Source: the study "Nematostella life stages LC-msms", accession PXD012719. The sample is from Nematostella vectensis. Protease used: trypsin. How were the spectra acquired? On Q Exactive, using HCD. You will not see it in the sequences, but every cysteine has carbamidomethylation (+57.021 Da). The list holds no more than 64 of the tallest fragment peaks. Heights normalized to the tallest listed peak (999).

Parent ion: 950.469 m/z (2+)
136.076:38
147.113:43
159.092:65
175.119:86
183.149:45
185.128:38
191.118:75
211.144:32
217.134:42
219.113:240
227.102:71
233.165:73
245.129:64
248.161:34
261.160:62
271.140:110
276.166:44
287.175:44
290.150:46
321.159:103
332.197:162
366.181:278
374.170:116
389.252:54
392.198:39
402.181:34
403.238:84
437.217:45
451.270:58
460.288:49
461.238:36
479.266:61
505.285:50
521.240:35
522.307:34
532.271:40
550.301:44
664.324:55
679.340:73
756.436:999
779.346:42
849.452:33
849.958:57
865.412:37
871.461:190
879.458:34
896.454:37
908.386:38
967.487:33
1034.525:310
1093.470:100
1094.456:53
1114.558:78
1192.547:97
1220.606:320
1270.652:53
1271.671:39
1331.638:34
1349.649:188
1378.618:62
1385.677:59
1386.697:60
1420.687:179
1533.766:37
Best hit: AAQMLDGVFAFCIIDTK - 0.90
Mods: only the fixed ones; Formula: C85H134N20O25S2; Theoretical neutral mass: 1898.9270 Da; Share of listed intensity explained: 8%; Bond coverage: 9 of 16; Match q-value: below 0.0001; Protein's organism: Nematostella vectensis
Explained peaks: y1 = 147.113, y2 = 248.161, b3 = 271.140, b4 = 402.181, y7 = 896.454, y8 = 967.487, y9 = 1114.558, y11 = 1270.652, y12 = 1385.677
Further peaks fit a co-eluting peptide: FAFLAEWYDPQAALTR, charge 2, m/z 949.98; its peaks: y1 = 175.119, b2 = 219.113, y2 = 276.166, b3 = 366.181, y3 = 389.252, y4 = 460.288, b4 = 479.266, b5 = 550.301, b6 = 679.340, y7 = 756.436, y8 = 871.461, y9 = 1034.525, y10 = 1220.606, y11 = 1349.649, y12 = 1420.687, y13 = 1533.766